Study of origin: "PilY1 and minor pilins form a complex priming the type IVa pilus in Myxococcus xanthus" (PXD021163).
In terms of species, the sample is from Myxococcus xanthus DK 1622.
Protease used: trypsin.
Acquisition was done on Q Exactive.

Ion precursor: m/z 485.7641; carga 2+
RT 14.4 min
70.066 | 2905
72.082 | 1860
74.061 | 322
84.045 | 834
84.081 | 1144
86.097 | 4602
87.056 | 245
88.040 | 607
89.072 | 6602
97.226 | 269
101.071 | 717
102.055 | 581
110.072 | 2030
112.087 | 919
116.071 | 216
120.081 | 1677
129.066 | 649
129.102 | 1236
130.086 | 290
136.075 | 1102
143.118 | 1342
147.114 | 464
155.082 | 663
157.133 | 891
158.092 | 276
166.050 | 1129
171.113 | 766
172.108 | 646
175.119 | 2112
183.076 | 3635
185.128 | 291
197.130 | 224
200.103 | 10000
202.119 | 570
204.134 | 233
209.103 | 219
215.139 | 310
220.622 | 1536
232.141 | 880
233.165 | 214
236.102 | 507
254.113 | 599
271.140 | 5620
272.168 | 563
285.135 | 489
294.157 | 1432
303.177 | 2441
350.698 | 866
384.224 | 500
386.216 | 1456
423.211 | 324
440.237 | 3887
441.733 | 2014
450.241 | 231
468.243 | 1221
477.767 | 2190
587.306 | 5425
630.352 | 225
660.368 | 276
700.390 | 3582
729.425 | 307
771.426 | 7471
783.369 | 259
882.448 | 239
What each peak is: immonium Q-17 (84.045) | immonium L/I (86.097) | immonium Q (101.071) | immonium H (110.072) | immonium R-17 (112.087) | immonium F (120.081) | int AG (129.066) | int AL-28 (157.133) | y1-17 (158.092) | a2 (172.108) | y1 (175.119) | b2-17 (183.076) | int AL (185.128) | b2 (200.103) | int HA (209.103) | y4^2+ (220.622) | y2 (232.141) | b3-17 (254.113) | b3 (271.140) | int FH (285.135) | y5^2+ (294.157) | y3 (303.177) | y6^2+ (350.698) | b4 (384.224) | y7^2+ (386.216) | y4-17 (423.211) | y4 (440.237) | y8-17^2+ (441.733) | y8^2+ (450.241) | y5 (587.306) | y6 (700.390) | y7 (771.426)
Top candidate: AQALFHAGR
Posterior probability: 99%
Close rivals: nothing close
Chemical formula: C43H67N15O11
Calculated mass: 969.5144 Da
Intensity explained: 70%
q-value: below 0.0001
Protein: Outer membrane efflux protein (MXAN_4176, Q1D4S2)
Location: 180-188
Taxon: Myxococcus xanthus